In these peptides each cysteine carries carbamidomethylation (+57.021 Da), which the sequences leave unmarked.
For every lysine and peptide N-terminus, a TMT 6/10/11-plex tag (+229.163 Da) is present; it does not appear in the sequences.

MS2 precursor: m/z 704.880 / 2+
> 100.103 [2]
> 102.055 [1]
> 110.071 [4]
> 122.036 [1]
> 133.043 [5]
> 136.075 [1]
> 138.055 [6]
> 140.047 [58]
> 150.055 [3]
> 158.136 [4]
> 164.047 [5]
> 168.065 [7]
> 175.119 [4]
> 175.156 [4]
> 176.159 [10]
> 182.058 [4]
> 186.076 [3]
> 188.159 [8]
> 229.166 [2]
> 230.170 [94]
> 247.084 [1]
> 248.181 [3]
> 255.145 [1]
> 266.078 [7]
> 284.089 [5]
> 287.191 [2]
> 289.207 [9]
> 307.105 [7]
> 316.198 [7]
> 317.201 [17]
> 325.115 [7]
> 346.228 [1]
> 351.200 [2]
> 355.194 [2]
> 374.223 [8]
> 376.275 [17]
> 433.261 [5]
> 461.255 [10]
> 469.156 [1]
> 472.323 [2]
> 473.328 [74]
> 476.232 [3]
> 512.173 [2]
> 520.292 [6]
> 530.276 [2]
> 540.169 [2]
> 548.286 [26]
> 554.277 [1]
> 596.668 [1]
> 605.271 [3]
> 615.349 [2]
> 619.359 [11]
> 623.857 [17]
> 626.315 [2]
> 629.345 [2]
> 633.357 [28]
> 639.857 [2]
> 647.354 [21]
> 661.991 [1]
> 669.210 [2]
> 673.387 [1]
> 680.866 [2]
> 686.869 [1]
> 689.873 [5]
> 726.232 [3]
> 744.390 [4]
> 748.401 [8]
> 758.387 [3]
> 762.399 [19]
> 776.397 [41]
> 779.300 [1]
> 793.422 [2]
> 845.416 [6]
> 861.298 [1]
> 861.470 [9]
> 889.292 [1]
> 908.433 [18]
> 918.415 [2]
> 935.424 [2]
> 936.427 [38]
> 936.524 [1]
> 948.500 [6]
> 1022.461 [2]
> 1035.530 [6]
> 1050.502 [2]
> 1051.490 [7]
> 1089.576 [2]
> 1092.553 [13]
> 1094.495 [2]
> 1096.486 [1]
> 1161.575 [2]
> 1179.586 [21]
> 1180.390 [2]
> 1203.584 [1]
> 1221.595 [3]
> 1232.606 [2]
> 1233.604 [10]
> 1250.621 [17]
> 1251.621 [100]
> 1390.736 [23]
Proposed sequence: SGSSVECPK
Certainty: secure
Molecular formula: C53[13C]8H103N13[15N]2O20S
Theoretical neutral mass: 1407.7434 Da
Cleavages seen: 8 of 8
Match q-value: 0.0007
From protein: ADAM10 endopeptidase (NEMVEDRAFT_v1g175837, A7SZR7)
Organism: Nematostella vectensis
Measured neutral mass: 1407.745 Da
Order not fixed by the main ion series: none
Fragment matches: 230.17 whole tag, 473.33 y2, 776.40 b6, 936.43 b7, 633.36 y3, 548.29 b4, 647.35 b5, 762.40 y4, 908.43 a7, 376.28 y1, 317.20 b1, 1092.55 y8, 619.36 a5, 461.26 b3, 289.21 a1, 861.47 y5, 374.22 b2, 748.40 a6, 948.50 y6, 1035.53 y7, 520.29 a4, 133.04 Imm-C(cam), 433.26 a3, 744.39 y4-18, 758.39 b6-18, 530.28 b4-18, 615.35 y3-18, 629.35 b5-18, 918.42 b7-18, 102.06 Imm-E, 346.23 a2

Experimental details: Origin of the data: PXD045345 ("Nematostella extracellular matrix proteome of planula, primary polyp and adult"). Taxon: Nematostella vectensis. The sample: material: decellularized mesoglea (extracellular matrix). Digestion of the proteins employed trypsin. Recorded on Q Exactive.